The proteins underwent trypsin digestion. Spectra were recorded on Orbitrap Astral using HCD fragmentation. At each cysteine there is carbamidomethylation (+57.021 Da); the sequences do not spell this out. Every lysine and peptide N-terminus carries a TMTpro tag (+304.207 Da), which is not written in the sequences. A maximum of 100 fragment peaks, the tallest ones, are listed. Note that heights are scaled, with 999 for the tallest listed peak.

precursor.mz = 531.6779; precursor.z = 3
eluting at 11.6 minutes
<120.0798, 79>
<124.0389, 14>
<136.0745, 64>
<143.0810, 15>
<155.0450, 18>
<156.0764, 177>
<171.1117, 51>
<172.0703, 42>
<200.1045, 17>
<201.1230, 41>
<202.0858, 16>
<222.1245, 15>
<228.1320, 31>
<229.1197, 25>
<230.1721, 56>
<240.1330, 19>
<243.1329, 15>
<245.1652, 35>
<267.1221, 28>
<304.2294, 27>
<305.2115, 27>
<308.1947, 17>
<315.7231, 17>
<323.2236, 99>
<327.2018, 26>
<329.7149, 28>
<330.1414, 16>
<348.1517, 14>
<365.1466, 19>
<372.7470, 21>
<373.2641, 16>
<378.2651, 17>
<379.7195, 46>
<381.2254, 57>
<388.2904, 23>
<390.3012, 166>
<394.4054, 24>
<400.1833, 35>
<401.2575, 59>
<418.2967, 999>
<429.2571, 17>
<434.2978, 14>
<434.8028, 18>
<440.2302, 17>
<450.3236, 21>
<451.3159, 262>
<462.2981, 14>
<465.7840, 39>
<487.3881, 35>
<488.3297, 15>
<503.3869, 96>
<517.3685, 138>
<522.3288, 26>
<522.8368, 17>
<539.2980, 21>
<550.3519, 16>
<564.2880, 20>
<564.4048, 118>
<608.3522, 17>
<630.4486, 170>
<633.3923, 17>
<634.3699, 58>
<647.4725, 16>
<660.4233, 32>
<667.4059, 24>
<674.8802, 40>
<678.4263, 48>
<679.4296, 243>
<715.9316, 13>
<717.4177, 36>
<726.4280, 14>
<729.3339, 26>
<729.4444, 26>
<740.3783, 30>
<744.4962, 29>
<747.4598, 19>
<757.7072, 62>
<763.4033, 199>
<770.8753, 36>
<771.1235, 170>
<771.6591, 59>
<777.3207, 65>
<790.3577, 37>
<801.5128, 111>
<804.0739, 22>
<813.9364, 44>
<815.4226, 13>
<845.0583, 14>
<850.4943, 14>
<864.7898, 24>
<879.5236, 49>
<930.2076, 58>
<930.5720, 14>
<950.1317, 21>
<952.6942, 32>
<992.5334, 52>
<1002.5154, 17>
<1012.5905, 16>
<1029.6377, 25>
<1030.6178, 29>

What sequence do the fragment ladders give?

Precursor m/z 531.6779 at 3+ works out to 1592.012 Da neutral mass.

y series, C-terminal end first, starting from the mass of water plus a proton (19.018):
y1 451.3159: +432.2981 = K(+304.21)
y2 564.4048: +113.0889 = L/I
y3 679.4296: +115.0248 = D
Interval from the last y ion to the full peptide (MH+): 913.59 = unidentified residues

b fragments, read from the N-terminus, starting with one proton (1.007):
b1 418.2967: +417.2894 = L/I with the terminal +304.21
b2 517.3685: +99.0718 = V
b3 630.4486: +113.0801 = L/I
b4 744.4962: +114.0476 = N
b5 801.5128: +57.0166 = G
b7 1029.6377: +228.1249 = a gap that fits D + L/I, or E + V (order open)
MH+ minus water minus the last b ion: 545.37 = a gap that fits K(+304.21) + L/I (order open)

Given the precursor mass, the b ion at 801.5128 and the y ion at 679.4296 break bonds that are 113.08 apart: L/I

Peptide: IVLNGIDLK | calculated mass: 1592.016 Da. Caveat: nothing in these steps tells L from I.

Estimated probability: 0.99
Explained peaks: 451.3159 [y1]; 564.4048 [y2]; 679.4296 [y3]; 418.2967 [b1]; 517.3685 [b2]; 630.4486 [b3]; 744.4962 [b4]; 801.5128 [b5]; 1029.6377 [b7]; 434.2978 [y1-NH3]; 1012.5905 [b7-NH3]; 390.3012 [a1]; 171.1117 [internal GI]; 172.0703 [internal NG]; 201.1230 [internal ID-CO]; 228.1320 [internal LN]; 229.1197 [internal ID]; 327.2018 [internal VLN]; 400.1833 [internal NGID]; 305.2115 [cleaved tag]